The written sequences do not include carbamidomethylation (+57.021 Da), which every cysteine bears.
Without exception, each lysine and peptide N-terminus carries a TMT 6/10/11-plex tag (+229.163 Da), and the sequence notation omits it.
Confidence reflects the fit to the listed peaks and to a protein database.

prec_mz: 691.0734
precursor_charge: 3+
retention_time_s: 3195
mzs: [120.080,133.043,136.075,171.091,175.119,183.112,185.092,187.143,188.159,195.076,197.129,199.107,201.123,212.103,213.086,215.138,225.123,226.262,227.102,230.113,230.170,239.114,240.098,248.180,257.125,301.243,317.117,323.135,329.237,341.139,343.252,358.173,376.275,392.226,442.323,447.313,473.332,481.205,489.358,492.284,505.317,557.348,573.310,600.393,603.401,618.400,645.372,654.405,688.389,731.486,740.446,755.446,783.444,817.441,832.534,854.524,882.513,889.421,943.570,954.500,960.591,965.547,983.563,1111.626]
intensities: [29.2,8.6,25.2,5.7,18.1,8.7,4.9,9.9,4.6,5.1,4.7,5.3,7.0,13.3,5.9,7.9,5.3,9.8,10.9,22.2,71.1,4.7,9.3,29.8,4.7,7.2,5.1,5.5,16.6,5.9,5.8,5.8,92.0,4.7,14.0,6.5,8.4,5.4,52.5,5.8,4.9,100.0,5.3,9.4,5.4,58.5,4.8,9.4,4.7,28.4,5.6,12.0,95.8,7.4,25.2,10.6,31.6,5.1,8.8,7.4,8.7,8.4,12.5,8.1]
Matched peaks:
- b3+, 557.348
- b5+, 783.444
- y1+, 376.275
- tag ion, 230.170
- y3+, 618.400
- y2+, 489.358
- b6+, 882.513
- y4+, 731.486
- y5+, 832.534
- internal TQ, 230.113
- b1+, 329.237
- b2+, 442.323
- internal TQ-H2O, 212.103
- b7+, 983.563
- a5+, 755.446
- internal PE, 227.102
- internal TI-CO, 187.143
- y3-H2O+, 600.393
- b4+, 654.405
- y6-NH3+, 943.570
- y6+, 960.591
- internal VT-H2O, 183.112
- b7-H2O+, 965.547
- b8+, 1111.626
- internal TI, 215.138
- a1+, 301.243
- internal VT, 201.123
- internal DP, 213.086
- internal TQQ, 358.173
- internal PE-CO, 199.107
- internal DP-CO, 185.092
- internal QQ, 257.125
- internal TI-H2O, 197.129
Suggested sequence: VLDPEVTQQTIELK (confidence 99%)
Chemical formula: C87[13C]8H161N19[15N]2O29
Bond coverage: 13 of 13
From protein: Intraflagellar transport protein 20 homolog (IFT20, Q8IY31)
Residues: 21-34
Organism: Homo sapiens

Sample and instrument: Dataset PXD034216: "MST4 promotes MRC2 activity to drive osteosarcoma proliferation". Sample organism: Homo sapiens. The study examines how the kinase MST4 drives osteosarcoma cell proliferation. SaOS-2 osteosarcoma cells overexpressing MST4 were compared with empty-vector control cells (three dish replicates each) by TMT-labelled quantitative proteomics, with follow-up PRM validation and siRNA knockdown of candidate proteins. The digestion used trypsin. Acquisition details: instrument Orbitrap Fusion, fragmentation HCD.